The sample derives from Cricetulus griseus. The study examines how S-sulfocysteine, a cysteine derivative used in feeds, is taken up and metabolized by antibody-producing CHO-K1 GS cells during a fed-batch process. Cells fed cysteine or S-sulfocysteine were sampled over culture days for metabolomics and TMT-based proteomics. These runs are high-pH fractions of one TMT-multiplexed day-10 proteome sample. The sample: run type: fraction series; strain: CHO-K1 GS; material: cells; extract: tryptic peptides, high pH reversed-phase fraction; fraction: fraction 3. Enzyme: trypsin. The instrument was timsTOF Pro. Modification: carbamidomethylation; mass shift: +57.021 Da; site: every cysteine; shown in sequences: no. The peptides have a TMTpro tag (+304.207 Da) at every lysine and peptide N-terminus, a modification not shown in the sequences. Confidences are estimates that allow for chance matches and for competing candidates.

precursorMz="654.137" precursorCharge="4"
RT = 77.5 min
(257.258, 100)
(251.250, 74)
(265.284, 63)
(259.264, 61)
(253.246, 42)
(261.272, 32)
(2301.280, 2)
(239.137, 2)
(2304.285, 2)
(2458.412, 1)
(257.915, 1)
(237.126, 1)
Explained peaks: nothing assigned
Proposed sequence: EGVKFDESEKTK [about even]
Neutral mass: 2612.519 Da